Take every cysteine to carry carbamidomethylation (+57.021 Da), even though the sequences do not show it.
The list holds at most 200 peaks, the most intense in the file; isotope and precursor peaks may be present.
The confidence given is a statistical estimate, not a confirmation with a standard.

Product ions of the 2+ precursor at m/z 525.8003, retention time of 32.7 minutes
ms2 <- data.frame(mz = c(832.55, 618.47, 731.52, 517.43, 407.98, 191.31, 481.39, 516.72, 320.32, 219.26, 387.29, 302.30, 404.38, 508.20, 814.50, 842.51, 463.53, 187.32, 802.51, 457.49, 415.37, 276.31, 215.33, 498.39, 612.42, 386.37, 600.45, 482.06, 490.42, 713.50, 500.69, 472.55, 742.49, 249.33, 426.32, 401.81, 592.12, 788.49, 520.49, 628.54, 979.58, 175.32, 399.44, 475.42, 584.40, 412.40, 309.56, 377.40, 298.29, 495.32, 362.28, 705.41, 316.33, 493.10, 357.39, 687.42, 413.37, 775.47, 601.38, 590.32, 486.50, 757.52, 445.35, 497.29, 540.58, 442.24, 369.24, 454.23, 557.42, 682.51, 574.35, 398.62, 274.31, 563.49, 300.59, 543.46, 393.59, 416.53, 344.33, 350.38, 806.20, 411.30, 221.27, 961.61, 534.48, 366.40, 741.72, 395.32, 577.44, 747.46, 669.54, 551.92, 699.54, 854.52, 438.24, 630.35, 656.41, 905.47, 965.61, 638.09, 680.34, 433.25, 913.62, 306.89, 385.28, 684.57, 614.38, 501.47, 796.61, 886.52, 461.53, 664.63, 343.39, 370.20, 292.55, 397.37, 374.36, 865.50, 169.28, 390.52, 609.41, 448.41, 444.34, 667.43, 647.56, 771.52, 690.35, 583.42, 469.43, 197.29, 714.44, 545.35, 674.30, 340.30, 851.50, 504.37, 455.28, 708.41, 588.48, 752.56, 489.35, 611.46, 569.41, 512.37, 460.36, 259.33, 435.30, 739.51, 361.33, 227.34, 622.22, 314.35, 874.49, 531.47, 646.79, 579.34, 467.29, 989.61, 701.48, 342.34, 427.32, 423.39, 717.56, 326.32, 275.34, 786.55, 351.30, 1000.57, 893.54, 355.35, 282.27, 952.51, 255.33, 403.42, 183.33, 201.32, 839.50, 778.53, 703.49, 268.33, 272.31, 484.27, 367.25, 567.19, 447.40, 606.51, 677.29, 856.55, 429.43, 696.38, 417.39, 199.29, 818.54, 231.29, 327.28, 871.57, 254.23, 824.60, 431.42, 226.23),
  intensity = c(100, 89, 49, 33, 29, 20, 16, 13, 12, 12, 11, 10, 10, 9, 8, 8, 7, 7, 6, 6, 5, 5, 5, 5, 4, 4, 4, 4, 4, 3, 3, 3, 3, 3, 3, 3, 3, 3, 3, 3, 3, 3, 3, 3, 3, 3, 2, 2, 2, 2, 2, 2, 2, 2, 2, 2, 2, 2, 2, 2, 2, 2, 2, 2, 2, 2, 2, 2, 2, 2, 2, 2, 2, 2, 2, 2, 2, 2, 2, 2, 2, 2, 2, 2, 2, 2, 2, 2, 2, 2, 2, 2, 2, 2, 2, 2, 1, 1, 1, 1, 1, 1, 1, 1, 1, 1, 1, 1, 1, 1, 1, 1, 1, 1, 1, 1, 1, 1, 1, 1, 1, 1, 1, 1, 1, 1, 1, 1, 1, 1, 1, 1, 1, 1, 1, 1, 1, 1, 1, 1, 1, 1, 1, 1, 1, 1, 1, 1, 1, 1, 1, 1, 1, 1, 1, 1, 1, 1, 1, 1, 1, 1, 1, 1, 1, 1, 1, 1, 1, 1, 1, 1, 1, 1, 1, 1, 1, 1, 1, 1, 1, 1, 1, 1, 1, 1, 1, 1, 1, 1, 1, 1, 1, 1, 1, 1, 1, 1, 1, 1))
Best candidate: AFTLTLQTR
Confidence: 0.99
Modifications: none; Monoisotopic mass: 1049.5869 Da; Precursor mass error: -0.9 ppm; Observed mass: 1049.586 Da; Residues the ladder does not order: none
Fragment annotation: 175.32 = y1; 276.31 = y2; 404.38 = y3; 517.43 = y4; 618.47 = y5; 731.52 = y6; 832.55 = y7; 979.58 = y8; 490.42 = y8 2+; 219.26 = b2; 320.32 = b3; 775.47 = b7; 386.37 = y3-H2O; 387.29 = y3-NH3; 600.45 = y5-H2O; 713.50 = y6-H2O; 814.50 = y7-H2O; 407.98 = y7-H2O 2+; 481.39 = y8-H2O 2+; 302.30 = b3-H2O; 415.37 = b4-H2O; 757.52 = b7-H2O; 191.31 = a2; 516.72 = precursor-H2O 2+; 416.53 = b4-H2O 13C; 714.44 = y6-H2O 13C

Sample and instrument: Sample conditions: run type: fraction series; organism: Candidatus Nanohaloarchaeum antarcticus with Halorubrum lacusprofundi (enrichment co-culture); material: cells (whole cell protein extract); extract: SDS-PAGE gel slice, in-gel trypsin digest; fraction: gel slice 52-95 kDa. Protease used: trypsin. The instrument in this experiment was Orbitrap Fusion Lumos. Fragment tolerance: 0.5 m/z.